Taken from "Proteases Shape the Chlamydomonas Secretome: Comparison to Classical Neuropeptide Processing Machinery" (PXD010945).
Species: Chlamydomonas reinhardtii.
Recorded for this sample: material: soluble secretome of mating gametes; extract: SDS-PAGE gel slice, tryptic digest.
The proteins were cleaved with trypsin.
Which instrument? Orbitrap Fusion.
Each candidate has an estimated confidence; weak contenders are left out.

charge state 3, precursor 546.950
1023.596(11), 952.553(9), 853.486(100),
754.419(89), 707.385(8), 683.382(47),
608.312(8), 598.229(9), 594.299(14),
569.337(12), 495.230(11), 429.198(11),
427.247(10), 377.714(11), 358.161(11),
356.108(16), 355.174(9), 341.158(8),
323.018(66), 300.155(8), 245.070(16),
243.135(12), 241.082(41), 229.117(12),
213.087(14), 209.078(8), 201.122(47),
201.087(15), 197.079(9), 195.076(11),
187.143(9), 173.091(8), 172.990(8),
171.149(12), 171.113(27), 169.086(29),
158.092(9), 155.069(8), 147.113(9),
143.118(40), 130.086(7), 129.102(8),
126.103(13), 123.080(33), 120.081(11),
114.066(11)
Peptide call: EEDLEAVVANTHALK 99%
Calculated monoisotopic mass: 1637.8261 Da
Matched intensity: 64%
Bonds covered: 7 of 14
Protein's organism: Chlamydomonas reinhardtii
Assignments: 129.102: y1-H2O, 130.086: y1-NH3, 143.118: internal AV-CO, 147.113: y1, 171.113: internal AV, 173.091: internal EA-CO, 201.087: internal EA, 201.122: internal DL-CO, 229.117: internal DL, 241.082: b2-H2O, 243.135: internal LE, 300.155: internal EAV, 356.108: b3-H2O, 358.161: internal EDL, 377.714: y7(2+), 427.247: y8(2+), 429.198: internal DLEA, 569.337: y5, 598.229: b5-H2O, 683.382: y6, 754.419: y7, 853.486: y8, 952.553: y9, 1023.596: y10